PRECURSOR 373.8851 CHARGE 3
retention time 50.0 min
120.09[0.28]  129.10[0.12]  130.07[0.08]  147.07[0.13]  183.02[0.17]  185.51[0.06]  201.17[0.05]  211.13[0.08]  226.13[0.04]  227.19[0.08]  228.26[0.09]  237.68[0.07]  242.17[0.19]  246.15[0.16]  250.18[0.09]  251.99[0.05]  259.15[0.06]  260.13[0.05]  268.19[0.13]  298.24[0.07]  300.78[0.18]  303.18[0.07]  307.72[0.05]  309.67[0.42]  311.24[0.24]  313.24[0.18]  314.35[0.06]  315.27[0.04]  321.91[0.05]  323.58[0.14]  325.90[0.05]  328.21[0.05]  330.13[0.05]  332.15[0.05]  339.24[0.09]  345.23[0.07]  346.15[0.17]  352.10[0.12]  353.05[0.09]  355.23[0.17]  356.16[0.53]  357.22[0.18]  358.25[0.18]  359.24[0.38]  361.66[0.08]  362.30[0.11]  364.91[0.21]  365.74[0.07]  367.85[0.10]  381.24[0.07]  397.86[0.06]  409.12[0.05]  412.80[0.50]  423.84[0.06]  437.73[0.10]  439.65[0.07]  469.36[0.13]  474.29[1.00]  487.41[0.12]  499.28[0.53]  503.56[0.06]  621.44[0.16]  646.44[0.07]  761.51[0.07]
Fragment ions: 147.07 (y1 +K), 246.15 (y2 +V), 359.24 (y3 +I), 474.29 (y4 +D), 237.68 (y4^2), 621.44 (y5 +F), 311.24 (y5^2), 439.65 (y7^2 +QE), 242.17 (b2 +KL), 499.28 (b4 +QE), 250.18 (b4^2), 646.44 (b5 +F), 323.58 (b5^2), 761.51 (b6 +D), 381.24 (b6^2), 437.73 (b7^2 +I), 129.10 (y1-H2O), 487.41 (b8^2 or y8-H2O^2), 120.09 (immonium F)
Possible peptides:
1. KLQEFDIVK, probability 0.99
Mods: none
Molecular formula: C52H86N12O15
Intensity explained: 43%
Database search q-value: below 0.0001
Protein's organism: Staphylococcus aureus
Observed mass: 1118.633 Da
Order taken from the database: K1-L2, Q3-E4

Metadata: The sample is from Staphylococcus aureus subsp. aureus str. Newman. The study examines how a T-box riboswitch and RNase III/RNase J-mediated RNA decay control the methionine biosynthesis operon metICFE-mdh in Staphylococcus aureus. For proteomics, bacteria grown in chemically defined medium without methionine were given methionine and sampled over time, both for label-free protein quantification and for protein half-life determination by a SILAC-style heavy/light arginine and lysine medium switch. Recorded for this sample: strain: Newman; material: cells; medium: chemically defined medium without methionine; treatment: methionine addition after methionine deprivation; dose: 10 mM methionine; time: 240 min after methionine addition; method: Orbitrap Elite, label-free. Proteolysis was carried out with trypsin. Peptides were fragmented with CID. Expect fragment mass errors of up to 0.5 m/z.